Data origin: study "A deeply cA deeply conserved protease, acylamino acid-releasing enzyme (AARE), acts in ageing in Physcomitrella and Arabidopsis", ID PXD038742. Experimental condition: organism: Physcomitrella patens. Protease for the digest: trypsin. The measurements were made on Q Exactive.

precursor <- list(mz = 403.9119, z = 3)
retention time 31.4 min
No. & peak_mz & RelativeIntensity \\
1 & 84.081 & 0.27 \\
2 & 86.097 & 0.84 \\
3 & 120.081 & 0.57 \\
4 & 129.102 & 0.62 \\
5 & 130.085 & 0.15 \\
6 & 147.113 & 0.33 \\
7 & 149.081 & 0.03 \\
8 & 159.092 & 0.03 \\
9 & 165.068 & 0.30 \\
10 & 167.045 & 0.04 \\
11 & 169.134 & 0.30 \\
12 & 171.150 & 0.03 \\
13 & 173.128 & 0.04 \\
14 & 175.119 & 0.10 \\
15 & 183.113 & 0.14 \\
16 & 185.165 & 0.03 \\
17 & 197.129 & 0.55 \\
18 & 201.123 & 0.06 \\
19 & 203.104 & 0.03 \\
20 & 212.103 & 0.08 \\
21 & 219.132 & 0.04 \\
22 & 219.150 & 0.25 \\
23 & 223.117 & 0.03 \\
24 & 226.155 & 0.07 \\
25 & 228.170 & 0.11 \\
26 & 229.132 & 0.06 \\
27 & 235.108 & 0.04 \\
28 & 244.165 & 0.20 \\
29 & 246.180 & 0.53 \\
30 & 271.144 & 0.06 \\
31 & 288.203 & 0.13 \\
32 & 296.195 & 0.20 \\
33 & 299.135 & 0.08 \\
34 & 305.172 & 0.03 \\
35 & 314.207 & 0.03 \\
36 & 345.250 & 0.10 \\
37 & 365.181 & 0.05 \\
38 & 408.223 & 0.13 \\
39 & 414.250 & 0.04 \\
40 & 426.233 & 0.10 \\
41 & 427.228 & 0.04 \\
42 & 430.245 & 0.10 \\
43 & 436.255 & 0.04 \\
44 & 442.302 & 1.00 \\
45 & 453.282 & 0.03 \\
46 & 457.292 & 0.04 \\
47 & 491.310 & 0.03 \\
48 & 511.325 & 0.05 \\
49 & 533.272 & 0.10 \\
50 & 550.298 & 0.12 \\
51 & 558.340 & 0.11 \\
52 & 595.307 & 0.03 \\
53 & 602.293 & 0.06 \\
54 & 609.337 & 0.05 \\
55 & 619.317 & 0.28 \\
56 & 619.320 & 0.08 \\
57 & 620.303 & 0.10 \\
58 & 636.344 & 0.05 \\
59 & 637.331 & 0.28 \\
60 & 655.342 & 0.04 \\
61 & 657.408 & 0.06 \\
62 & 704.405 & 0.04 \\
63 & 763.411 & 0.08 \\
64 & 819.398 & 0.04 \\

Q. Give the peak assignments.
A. 147.113 (y(1) +K), 246.180 (y(2) +V), 345.250 (y(3) +V), 173.128 (y(3)^2), 442.302 (y(4) +P), 491.310 (y(9)^2), 655.342 (b(6)), 129.102 (y(1)-18), 130.085 (y(1)-17), 228.170 (y(2)-18), 436.255 (b(4)-18), 550.298 (b(5)-18), 637.331 (b(6)-18), 201.123 (a(2)), 296.195 (internal-PVV), 299.135 (internal-PNS), 427.228 (internal-KPNS), 84.081 (immonium K-17), 86.097 (immonium L/I)

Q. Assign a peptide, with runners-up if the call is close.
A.
1. EVKPNSLPVVK | 0.99

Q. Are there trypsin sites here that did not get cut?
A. None present.

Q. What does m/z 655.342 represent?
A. The ion at m/z 655.342 is b(6), corresponding to the first 6 residues (EVKPNS), charge 1+.